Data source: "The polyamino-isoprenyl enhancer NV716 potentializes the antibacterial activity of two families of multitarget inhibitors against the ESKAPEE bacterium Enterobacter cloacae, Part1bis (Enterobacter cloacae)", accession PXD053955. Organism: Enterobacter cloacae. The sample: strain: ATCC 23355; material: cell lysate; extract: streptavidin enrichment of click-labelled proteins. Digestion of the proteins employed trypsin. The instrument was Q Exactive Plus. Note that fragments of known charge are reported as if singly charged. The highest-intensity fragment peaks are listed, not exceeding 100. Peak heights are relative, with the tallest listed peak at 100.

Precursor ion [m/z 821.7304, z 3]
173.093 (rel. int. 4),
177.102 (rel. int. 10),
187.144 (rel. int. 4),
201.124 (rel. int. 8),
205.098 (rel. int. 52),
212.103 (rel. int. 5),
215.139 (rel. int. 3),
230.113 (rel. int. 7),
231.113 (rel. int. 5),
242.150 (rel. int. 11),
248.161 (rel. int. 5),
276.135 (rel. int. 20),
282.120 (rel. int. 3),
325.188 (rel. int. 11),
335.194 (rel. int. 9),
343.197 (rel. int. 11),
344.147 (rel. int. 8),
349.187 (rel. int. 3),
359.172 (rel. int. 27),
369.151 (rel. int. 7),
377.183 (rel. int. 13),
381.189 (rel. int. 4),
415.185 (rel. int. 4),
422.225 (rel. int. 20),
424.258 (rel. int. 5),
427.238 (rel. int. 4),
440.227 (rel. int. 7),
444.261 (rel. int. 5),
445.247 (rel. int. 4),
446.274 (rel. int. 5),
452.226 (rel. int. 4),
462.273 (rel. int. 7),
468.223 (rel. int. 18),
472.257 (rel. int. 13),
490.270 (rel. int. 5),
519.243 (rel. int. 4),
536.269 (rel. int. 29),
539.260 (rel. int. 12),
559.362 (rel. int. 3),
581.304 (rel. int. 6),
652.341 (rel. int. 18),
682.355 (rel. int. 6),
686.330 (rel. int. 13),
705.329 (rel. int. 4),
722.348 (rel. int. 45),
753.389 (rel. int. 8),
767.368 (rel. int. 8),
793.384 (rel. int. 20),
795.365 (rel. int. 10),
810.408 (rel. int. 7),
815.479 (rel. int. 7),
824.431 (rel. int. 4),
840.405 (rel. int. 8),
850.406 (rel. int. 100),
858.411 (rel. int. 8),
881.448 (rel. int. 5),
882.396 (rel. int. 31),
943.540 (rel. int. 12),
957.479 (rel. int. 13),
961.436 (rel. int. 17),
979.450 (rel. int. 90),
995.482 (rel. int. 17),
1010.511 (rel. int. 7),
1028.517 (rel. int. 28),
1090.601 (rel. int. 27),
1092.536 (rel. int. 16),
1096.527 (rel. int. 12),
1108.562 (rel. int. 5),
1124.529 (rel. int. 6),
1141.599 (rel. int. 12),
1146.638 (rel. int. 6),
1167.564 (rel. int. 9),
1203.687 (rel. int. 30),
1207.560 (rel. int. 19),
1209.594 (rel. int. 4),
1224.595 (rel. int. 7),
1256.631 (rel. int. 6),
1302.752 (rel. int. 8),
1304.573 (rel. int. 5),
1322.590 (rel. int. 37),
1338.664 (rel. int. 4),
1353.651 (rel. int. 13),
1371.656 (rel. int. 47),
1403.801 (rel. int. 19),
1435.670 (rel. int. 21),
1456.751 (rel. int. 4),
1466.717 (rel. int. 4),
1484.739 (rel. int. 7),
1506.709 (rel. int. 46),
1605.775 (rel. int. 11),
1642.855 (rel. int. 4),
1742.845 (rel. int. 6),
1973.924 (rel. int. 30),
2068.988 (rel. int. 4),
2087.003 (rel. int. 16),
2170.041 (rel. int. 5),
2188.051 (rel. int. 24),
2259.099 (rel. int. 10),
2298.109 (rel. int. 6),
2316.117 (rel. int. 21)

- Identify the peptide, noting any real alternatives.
  1. FGATISGSHVAIDDIEGAWNSSTK - 99%

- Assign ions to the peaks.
  173.093 is internal AT, 177.102 is a2+, 187.144 is internal TI-CO, 201.124 is internal IS, 205.098 is b2+, 212.103 is internal GAT-H2O, 215.139 is internal TI, 230.113 is internal GAT, 248.161 is y2+, 276.135 is b3+, 282.120 is internal GSH, 335.194 is y3+, 343.197 is internal GATI, 344.147 is internal IDD, 349.187 is a4+, 359.172 is b4-H2O+, 369.151 is internal SGSH, 377.183 is b4+, 381.189 is internal GSHV, 415.185 is internal AIDD, 422.225 is y4+, 462.273 is a5+, 472.257 is b5-H2O+, 490.270 is b5+, 519.243 is y5-NH3+, 536.269 is y5+, 686.330 is b14++, 722.348 is y6+, 793.384 is y7+, 840.405 is b9-H2O+, 850.406 is y8+, 858.411 is b9+, 957.479 is b10+, 961.436 is y9-H2O+, 979.450 is y9+, 1010.511 is b11-H2O+, 1028.517 is b11+, 1092.536 is y10+, 1141.599 is b12+, 1207.560 is y11+, 1256.631 is b13+, 1304.573 is y12-H2O+, 1322.590 is y12+, 1353.651 is b14-H2O+, 1371.656 is b14+, 1435.670 is y13+, 1456.751 is a15+, 1466.717 is b15-H2O+, 1484.739 is b15+, 1506.709 is y14+, 1605.775 is y15+, 1742.845 is y16+, 1973.924 is y19+, 2068.988 is y20-H2O+, 2087.003 is y20+, 2170.041 is y21-H2O+, 2188.051 is y21+, 2259.099 is y22+, 2298.109 is y23-H2O+, 2316.117 is y23+

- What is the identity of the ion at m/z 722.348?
  Assignment for m/z 722.348: y6+, i.e. the last 6 residues (WNSSTK), charge 1+.

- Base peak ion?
  m/z 850.406 represents y8+, namely the last 8 residues (GAWNSSTK), charge 1+.